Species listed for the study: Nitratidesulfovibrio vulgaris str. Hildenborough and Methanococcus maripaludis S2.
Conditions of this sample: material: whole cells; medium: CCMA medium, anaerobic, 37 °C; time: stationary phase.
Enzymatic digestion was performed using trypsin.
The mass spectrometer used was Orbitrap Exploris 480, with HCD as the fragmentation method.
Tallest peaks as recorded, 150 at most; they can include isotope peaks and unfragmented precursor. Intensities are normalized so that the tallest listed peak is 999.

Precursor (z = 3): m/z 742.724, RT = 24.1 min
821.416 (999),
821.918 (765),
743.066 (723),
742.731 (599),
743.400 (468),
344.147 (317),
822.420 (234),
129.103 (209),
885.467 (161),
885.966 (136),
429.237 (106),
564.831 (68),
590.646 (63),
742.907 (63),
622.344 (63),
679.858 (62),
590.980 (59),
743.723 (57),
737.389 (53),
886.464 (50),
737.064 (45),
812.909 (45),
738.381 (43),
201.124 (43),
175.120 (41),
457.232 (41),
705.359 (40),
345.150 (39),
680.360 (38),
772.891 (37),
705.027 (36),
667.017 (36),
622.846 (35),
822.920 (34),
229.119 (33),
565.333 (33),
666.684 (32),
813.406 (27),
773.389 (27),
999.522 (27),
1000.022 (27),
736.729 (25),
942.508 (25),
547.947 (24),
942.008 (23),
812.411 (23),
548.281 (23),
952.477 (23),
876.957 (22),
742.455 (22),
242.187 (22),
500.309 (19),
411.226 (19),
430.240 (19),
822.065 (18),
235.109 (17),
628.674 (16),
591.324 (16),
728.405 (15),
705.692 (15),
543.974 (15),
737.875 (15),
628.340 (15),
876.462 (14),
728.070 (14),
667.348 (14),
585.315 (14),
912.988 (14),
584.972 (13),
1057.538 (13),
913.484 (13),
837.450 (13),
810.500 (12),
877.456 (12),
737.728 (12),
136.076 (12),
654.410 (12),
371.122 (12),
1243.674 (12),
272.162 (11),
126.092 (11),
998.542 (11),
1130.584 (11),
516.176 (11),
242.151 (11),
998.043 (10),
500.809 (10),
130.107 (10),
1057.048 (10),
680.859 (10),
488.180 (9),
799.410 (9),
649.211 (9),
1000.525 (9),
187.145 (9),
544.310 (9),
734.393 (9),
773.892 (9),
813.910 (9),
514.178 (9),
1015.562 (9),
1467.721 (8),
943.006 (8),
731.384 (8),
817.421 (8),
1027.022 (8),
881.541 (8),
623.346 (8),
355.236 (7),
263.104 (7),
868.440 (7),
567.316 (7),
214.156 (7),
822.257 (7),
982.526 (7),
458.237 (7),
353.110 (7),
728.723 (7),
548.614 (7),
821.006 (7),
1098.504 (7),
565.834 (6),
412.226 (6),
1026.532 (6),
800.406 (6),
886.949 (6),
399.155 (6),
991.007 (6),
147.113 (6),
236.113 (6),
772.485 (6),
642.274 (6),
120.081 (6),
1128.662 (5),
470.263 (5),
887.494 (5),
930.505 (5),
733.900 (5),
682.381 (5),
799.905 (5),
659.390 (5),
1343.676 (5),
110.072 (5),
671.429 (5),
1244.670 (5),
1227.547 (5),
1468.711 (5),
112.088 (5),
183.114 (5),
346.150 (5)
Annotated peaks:
175.120 → y1
671.429 → y5
500.309 → y9++
1128.662 → y10
564.831 → y10++
1243.674 → y11
622.344 → y11++
679.858 → y12++
772.891 → y14++
821.416 → y15++
885.467 → y16++
942.008 → y17++
628.340 → y17+++
999.522 → y18++
666.684 → y18+++
705.027 → y19+++
229.119 → b2
344.147 → b3
457.232 → b4
682.381 → b6
868.440 → b8
1098.504 → b10
1227.547 → b11
654.410 → y5-NH3
810.500 → y7-NH3
881.541 → y8-NH3
812.411 → y15-H2O++
812.909 → y15-NH3++
876.462 → y16-H2O++
876.957 → y16-NH3++
991.007 → y18-NH3++
567.316 → b5-H2O
201.124 → a2
429.237 → a4
242.187 → IK internal
399.155 → PADD internal
514.178 → PADDD internal
112.088 → imm R-NH3
345.150 → b3 M+1
346.150 → b3 M+2
430.240 → a4 M+1
458.237 → b4 M+1
500.809 → y9++ M+1
565.333 → y10++ M+1
565.834 → y10++ M+2
622.846 → y11++ M+1
623.346 → y11++ M+2
628.674 → y17+++ M+1
667.017 → y18+++ M+1
667.348 → y18+++ M+2
680.360 → y12++ M+1
680.859 → y12++ M+2
705.359 → y19+++ M+1
705.692 → y19+++ M+2
773.389 → y14++ M+1
773.892 → y14++ M+2
813.406 → y15-NH3++ M+1
813.910 → y15-NH3++ M+2
821.918 → y15++ M+1
822.420 → y15++ M+2
822.920 → y15++ M+3
877.456 → y16-NH3++ M+1
885.966 → y16++ M+1
886.464 → y16++ M+2
942.508 → y17++ M+1
943.006 → y17++ M+2
1000.022 → y18++ M+1
1000.525 → y18++ M+2
1244.670 → y11 M+1
ID: LDDIKPADDDETAGVNIIRR
Estimated probability: 99%
Close rivals: none
Mods: none
Molecular formula: C93H156N28O35
Theoretical neutral mass: 2225.1288 Da
Backbone bonds with an ion: 12 of 19
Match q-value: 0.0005
From protein: Chaperonin GroEL (groEL, Q72AL6)
Location: 426-445
Species: Nitratidesulfovibrio vulgaris
Order not shown by the fragments: A7-D8, T12-V15, N16-R19